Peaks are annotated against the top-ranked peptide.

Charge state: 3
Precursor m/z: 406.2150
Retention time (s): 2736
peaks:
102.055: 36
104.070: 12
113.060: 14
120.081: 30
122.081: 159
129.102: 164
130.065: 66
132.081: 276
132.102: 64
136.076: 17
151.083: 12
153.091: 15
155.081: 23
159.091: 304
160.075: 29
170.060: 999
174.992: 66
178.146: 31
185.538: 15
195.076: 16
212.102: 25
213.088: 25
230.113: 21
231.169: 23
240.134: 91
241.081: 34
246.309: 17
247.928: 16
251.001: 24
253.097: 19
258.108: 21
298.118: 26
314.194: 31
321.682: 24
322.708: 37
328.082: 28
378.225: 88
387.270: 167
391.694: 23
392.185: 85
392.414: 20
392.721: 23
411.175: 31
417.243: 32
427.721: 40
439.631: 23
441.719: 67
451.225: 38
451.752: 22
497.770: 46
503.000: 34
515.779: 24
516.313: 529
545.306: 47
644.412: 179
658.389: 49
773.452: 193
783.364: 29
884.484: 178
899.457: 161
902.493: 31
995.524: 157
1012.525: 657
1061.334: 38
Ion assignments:
132.102,y1+ +L
231.169,y2+ +V
387.270,y3+ +R
516.313,y4+ +E
644.412,y5+ +K
322.708,y5++
773.452,y6+ +E
902.493,y7+ +E
451.752,y7++
515.779,y8++ +Q
314.194,y5-NH3++
378.225,y6-H2O++
884.484,y7-H2O+
298.118,b2-NH3+
230.113,int. QE-CO
258.108,int. QE
102.055,Imm-E
159.091,Imm-W
Top candidate: WQEEKERVL (0.99)
Modified residues: none; Intensity explained: 34%; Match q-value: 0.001; Protein match: NEDD4-binding protein 3 (N4BP3, O15049); Protein positions: 493-501; Measured neutral mass: 1215.623 Da; Stretches of unproven order: none

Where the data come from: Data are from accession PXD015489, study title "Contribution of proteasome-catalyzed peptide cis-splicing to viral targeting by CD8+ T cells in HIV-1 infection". The sample was prepared from Homo sapiens. Recorded for this sample: strain: CD4.221 HLA-C*03:03 transfectant; material: B cell line cells; treatment: HIV-1 NL4-3 infection; extract: HLA class I-bound peptides (W6/32 immunoprecipitation). Protease: none. Measured on Orbitrap Fusion Lumos.